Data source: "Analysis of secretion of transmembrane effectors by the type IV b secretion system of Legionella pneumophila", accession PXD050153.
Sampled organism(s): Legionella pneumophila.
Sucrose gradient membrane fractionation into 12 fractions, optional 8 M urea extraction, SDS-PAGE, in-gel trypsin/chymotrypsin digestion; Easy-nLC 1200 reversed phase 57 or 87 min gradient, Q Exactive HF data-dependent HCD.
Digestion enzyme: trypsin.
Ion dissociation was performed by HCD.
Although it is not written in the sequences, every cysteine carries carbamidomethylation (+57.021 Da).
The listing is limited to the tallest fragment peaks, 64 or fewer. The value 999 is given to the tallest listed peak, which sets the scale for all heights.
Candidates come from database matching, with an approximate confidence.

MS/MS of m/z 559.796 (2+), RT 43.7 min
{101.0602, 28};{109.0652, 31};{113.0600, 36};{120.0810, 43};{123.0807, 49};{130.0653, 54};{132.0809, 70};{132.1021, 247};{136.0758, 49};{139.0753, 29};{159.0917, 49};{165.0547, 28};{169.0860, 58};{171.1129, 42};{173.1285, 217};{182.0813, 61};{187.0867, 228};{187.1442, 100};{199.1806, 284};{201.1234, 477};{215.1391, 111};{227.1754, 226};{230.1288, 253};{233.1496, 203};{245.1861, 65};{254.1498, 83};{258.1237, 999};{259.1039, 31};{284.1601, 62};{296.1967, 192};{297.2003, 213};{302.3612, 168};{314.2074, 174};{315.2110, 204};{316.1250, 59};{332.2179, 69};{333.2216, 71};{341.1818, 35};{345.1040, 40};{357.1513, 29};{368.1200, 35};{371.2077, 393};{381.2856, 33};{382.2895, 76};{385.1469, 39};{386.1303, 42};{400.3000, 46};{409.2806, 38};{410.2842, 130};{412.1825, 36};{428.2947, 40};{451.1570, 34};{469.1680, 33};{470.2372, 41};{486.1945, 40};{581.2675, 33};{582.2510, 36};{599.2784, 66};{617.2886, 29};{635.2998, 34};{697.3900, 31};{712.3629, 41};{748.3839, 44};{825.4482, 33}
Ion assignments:
mz,ion
132.1021,y1
233.1496,y2
635.2998,y7
748.3839,y8
258.1237,b2
371.2077,b3
215.1391,y2-H2O
617.2886,y7-H2O
230.1288,a2
259.1039,int(GSN)
316.1250,int(GSNG)
159.0917,immonium W
Assignment: AWLIGSNGSTL, probability 99%
Mods: none; Chemical formula: C50H79N13O16; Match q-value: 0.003; Neutral mass: 1117.577 Da; Residues the ladder does not order: A1-W2, G5-S9